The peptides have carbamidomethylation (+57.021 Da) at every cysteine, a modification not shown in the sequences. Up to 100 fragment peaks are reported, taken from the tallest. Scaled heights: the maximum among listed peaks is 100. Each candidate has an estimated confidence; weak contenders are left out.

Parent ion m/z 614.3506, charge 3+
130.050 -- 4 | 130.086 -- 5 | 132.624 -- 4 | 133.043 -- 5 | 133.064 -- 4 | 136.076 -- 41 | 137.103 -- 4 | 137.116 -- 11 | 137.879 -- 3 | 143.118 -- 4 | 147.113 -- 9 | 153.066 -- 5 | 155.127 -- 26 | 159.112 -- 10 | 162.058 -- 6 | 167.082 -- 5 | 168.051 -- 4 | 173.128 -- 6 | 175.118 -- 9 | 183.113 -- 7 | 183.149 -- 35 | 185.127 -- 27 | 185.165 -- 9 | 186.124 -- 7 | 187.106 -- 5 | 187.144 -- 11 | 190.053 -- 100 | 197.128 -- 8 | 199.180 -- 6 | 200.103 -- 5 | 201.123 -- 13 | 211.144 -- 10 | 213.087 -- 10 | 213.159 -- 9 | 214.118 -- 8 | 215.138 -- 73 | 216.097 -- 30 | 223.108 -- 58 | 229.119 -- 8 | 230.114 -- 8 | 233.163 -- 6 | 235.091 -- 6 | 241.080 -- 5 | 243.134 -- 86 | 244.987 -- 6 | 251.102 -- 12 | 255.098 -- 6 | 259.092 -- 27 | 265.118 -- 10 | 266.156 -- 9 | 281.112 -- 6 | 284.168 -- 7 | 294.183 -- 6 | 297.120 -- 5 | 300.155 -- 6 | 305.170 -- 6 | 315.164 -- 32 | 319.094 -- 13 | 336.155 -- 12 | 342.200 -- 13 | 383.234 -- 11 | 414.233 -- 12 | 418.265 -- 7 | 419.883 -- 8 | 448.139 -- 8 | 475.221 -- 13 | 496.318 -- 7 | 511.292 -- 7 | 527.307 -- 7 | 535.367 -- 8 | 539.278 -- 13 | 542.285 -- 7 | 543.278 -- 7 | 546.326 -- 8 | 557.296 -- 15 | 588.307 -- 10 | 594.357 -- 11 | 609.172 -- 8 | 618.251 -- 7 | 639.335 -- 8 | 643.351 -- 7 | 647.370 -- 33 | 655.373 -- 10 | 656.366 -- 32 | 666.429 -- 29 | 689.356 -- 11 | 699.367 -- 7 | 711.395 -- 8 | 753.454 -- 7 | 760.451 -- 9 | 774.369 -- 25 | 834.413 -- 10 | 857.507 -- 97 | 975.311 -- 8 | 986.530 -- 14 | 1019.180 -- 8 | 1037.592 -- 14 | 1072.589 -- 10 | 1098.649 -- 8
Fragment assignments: y1-NH3 130.086; y1 147.113; y4-NH3++ 201.123; a2 215.138; b2 243.134; VTN internal 315.164; b3 342.200; VTNV internal 414.233; y4 418.265; b5-H2O 539.278; y5 546.326; b5 557.296; b6-NH3 639.335; y6 647.370; b6 656.366; y7 760.451; y8 857.507; y10 1072.589
Proposed sequence: LQ(deam)VTNVLSQPLTQATVK (very high)
PTMs: deamidation on Q2
Elemental formula: C81H141N21O27
Backbone bonds with an ion: 11 of 16
Protein match: Dolichyl-diphosphooligosaccharide--protein glycosyltransferase subunit 2 (RPN2, P04844)
Residues: 290-306
Protein's organism: Homo sapiens
Neutral mass: 1840.030 Da

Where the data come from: Organism of origin: Homo sapiens. Recorded for this sample: material: ectopic endometriotic stromal cells; method: SILAC spike-in standard, Q Exactive LC-MS/MS. The enzyme used for digestion was trypsin. Acquired with HCD fragmentation.